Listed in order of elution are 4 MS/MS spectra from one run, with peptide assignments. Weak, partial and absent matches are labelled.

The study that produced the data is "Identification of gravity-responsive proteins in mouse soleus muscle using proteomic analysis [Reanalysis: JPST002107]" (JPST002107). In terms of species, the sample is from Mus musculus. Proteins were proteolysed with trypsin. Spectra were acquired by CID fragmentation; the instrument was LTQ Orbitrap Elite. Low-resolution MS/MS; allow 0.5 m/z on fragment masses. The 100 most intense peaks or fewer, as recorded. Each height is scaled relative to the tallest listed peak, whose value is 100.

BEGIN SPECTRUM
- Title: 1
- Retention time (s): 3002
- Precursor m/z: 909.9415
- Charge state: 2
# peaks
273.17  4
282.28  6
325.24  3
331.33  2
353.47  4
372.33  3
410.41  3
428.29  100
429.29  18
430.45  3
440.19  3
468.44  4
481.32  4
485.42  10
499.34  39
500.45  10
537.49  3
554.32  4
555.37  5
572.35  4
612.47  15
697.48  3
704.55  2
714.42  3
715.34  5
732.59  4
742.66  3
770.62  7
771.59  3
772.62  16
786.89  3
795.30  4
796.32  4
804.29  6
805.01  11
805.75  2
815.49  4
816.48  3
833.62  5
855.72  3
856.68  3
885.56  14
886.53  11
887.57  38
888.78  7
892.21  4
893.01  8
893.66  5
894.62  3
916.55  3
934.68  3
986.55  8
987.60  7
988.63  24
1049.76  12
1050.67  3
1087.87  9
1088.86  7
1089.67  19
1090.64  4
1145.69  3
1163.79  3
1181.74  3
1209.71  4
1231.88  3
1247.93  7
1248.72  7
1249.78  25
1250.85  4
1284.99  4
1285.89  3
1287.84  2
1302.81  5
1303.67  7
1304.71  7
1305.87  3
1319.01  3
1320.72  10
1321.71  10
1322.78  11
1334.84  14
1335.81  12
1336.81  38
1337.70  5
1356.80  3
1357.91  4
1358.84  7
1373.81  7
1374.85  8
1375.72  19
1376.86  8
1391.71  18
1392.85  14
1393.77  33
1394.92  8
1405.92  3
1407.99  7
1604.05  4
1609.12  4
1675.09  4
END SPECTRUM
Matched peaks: 331.33 -> y3; 428.29 -> y4; 885.56 -> y8; 986.55 -> y9; 1334.84 -> y12; 485.42 -> b5; 572.35 -> b6; 833.62 -> b8; 1391.71 -> b13; 410.41 -> y4-H2O; 770.62 -> y7-H2O; 282.28 -> b3-H2O; 468.44 -> b5-NH3; 554.32 -> b6-H2O; 555.37 -> b6-NH3; 714.42 -> b7-H2O; 715.34 -> b7-NH3; 815.49 -> b8-H2O; 916.55 -> b9-H2O; 429.29 -> y4 iso1; 886.53 -> y8 iso1; 1335.81 -> y12 iso1; 1392.85 -> b13 iso1
Best candidate: IVSNASC[Carbamidomethyl]TTN[Ammonia-loss]C[Carbamidomethyl]LSPLAK
Match confidence: possible
Not ruled out: none close

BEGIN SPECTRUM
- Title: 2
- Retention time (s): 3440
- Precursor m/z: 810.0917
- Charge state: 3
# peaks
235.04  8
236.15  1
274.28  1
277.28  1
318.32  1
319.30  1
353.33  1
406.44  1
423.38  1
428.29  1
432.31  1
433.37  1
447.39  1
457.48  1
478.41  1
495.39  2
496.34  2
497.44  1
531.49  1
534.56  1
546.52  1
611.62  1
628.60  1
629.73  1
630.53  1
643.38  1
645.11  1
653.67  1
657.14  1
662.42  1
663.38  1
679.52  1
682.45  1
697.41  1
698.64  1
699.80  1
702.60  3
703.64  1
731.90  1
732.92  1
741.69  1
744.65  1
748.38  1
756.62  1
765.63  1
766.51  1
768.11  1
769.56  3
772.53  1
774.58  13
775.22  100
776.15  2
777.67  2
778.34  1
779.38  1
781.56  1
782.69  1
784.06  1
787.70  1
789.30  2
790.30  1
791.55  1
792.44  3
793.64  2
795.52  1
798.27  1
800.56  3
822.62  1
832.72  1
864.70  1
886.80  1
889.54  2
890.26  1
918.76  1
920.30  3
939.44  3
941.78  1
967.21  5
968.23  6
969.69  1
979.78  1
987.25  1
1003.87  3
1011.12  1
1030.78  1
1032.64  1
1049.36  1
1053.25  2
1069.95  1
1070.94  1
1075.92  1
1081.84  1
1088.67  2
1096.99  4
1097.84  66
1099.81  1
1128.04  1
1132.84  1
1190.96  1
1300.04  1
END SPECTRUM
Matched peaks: none
Best candidate: no peptide assigned

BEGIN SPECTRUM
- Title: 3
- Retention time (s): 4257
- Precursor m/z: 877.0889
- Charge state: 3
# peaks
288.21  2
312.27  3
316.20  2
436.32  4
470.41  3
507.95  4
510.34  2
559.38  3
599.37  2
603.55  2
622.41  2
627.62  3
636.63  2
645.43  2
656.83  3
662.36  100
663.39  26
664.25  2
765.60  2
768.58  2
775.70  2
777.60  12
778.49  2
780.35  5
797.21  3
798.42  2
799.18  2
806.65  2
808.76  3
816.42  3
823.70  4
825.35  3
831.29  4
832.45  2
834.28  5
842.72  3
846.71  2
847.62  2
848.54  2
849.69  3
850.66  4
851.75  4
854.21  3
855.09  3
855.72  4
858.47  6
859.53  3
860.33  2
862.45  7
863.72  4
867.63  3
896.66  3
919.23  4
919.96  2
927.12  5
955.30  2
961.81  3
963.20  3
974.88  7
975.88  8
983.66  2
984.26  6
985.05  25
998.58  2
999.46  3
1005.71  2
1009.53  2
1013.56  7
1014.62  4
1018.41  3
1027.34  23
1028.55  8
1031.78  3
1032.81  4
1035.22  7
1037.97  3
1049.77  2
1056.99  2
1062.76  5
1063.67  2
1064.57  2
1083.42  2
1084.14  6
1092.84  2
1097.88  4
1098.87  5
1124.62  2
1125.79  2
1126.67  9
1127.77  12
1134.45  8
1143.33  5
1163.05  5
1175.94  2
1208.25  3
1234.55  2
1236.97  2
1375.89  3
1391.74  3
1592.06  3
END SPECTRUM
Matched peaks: 436.32 -> y3; 662.36 -> y5; 777.60 -> y6; 1013.56 -> y8; 1126.67 -> y9; 862.45 -> y13++; 919.23 -> y14++; 983.66 -> y15++; 1027.34 -> y16++; 927.12 -> b16++; 559.38 -> b6-H2O; 663.39 -> y5 iso1; 778.49 -> y6 iso1; 1014.62 -> y8 iso1
Best candidate: GTFASLSELH[Carbamidomethyl]C[Carbamidomethyl]DKLHVDPENFR
Match confidence: possible
Not ruled out: GTFASLSE[Carbamidomethyl]LHC[Carbamidomethyl]DKLHVDPENFR (unlikely); GTFASLSELHC[Carbamidomethyl]DK[Carbamidomethyl]LHVDPENFR (unlikely); GTFASLSELHC[Carbamidomethyl]D[Carbamidomethyl]KLHVDPENFR (unlikely)
Localization is not certain.

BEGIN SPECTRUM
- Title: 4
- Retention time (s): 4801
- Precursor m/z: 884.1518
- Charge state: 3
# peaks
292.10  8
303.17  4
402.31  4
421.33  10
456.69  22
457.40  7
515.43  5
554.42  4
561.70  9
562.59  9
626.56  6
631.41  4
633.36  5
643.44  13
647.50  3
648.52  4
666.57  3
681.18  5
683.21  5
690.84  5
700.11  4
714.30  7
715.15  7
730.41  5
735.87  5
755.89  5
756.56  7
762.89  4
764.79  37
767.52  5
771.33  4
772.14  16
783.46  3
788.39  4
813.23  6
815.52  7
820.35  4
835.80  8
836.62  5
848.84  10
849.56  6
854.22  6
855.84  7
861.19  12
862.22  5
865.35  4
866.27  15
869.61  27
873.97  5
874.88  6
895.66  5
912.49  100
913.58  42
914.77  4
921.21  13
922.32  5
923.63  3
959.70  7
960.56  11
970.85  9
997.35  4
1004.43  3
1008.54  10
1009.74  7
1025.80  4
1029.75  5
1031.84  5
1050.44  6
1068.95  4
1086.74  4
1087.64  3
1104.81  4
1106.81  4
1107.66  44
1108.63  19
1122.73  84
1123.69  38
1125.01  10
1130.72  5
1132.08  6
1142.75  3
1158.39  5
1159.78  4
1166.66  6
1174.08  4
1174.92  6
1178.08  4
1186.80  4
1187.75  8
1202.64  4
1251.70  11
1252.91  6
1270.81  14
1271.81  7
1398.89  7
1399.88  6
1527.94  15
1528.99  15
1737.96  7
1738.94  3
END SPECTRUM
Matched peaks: 303.17 -> y2; 402.31 -> y3; 515.43 -> y4; 643.44 -> y5; 815.52 -> y7; 912.49 -> y8; 456.69 -> y8++; 1025.80 -> y9; 1122.73 -> y10; 561.70 -> y10++; 1251.70 -> y11; 772.14 -> y13++; 1008.54 -> b8; 1107.66 -> b9; 1270.81 -> b10; 1398.89 -> b11; 700.11 -> b11++; 1527.94 -> b12; 764.79 -> b12++; 1737.96 -> b14; 869.61 -> b14++; 1125.01 -> b19++; 913.58 -> y8 iso1; 1009.74 -> b8 iso1; 1108.63 -> b9 iso1; 1123.69 -> y10 iso1; 1271.81 -> b10 iso1; 1399.88 -> b11 iso1; 1528.99 -> b12 iso1; 1738.94 -> b14 iso1
Best candidate: KLAQQYYLVYQEPIPTAQLVQR as its M+1 isotope
Match confidence: likely
Not ruled out: KLAQQYYLVYQ[Deamidated]EPIPTAQLVQR (unlikely)
A deamidated peptide is hard to tell from a heavier isotope of the unmodified one.